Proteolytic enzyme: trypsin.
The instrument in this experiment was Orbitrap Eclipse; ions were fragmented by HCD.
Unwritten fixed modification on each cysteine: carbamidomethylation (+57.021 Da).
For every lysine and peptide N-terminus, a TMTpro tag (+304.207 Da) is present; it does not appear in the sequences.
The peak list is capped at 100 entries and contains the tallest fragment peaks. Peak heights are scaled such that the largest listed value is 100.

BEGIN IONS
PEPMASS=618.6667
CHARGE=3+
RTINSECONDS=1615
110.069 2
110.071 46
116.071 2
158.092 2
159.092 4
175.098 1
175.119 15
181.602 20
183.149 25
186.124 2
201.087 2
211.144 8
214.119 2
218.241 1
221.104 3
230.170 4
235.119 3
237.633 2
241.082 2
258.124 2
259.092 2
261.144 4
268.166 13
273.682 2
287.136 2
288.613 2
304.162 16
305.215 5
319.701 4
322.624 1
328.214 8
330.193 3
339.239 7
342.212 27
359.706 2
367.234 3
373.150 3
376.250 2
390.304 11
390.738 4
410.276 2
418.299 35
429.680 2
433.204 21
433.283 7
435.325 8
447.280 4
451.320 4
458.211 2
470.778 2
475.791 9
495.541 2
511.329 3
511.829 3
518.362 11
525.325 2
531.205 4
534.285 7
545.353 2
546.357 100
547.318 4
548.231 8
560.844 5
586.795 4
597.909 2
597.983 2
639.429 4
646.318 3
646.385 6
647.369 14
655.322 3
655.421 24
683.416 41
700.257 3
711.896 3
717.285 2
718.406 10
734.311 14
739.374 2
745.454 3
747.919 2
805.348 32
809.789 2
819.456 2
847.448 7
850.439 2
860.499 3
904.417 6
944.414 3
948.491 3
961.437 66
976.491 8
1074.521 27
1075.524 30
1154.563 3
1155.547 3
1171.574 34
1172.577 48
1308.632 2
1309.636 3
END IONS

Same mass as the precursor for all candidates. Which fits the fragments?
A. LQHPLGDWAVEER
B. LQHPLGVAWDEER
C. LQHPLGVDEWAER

B, that is, LQHPLGVAWDEER. The matched b and y ions number 15 for A, 20 for B and 17 for C.

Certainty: 99%
Peak labels: 110.071 -> Imm-H, 158.092 -> y1-NH3, 159.092 -> Imm-W, 175.119 -> y1, 183.149 -> PL-CO internal, 211.144 -> PL internal, 235.119 -> HP internal, 241.082 -> EE-H2O internal, 258.124 -> AW internal, 259.092 -> EE internal, 268.166 -> PLG internal, 287.136 -> y2-NH3, 304.162 -> y2, 305.215 -> whole tag, 342.212 -> b3(2+), 367.234 -> PLGV internal, 373.150 -> AWD internal, 390.304 -> a1, 390.738 -> b4(2+), 418.299 -> b1, 433.204 -> y3, 447.280 -> b5(2+), 475.791 -> b6(2+), 518.362 -> a2, 525.325 -> b7(2+), 531.205 -> y4-NH3, 546.357 -> b2, 548.231 -> y4, 560.844 -> b8(2+), 655.421 -> a3, 683.416 -> b3, 717.285 -> y5-NH3, 734.311 -> y5, 805.348 -> y6, 904.417 -> y7, 944.414 -> y8-NH3, 961.437 -> y8, 1074.521 -> y9, 1075.524 -> y9 M+1, 1171.574 -> y10, 1172.577 -> y10 M+1, 1308.632 -> y11, 1309.636 -> y11 M+1